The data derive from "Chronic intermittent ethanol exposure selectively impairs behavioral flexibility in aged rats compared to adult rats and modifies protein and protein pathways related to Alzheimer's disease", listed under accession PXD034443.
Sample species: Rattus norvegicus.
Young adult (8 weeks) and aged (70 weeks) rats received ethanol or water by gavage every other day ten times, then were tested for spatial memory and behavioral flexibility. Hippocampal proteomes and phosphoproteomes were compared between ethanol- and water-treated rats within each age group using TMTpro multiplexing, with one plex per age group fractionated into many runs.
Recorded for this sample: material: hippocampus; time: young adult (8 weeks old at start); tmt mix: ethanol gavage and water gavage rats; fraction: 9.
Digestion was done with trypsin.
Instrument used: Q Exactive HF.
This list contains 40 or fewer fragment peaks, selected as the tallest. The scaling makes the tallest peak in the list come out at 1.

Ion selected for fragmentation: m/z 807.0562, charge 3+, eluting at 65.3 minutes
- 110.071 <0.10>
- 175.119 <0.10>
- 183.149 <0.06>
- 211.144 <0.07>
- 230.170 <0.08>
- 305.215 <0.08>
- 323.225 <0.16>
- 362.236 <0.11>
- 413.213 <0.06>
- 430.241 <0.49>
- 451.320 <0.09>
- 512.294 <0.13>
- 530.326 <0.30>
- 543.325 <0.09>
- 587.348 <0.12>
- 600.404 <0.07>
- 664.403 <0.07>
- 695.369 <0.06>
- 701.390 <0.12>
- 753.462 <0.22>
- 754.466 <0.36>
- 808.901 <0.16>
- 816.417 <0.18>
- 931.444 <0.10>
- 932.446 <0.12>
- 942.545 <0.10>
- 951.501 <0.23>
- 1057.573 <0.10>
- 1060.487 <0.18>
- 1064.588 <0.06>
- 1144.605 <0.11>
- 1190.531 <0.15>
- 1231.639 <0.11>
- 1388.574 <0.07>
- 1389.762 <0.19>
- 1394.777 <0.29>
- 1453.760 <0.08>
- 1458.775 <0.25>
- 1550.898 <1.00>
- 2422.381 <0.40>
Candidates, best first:
* [TMTpro]-GPAGNDDEESSDSTPLLPSAR [0.99]
Precursor error: -0.1 ppm; Explained intensity: 33%; Bond coverage: 11 of 20; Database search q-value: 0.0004; Protein's organism: Rattus norvegicus; Precursor neutral mass: 2418.147 Da; Stretches of unproven order: P2-A3, E9-T14, P15-L16, P18-A20
Fragment matches: 175.119 y1; 430.241 y4; 543.325 y5; 753.462 y7; 362.236 b1; 530.326 b3; 587.348 b4; 701.390 b5; 816.417 b6; 931.444 b7; 1060.487 b8; 413.213 y4-NH3; 305.215 whole tag; 932.446 b7 13C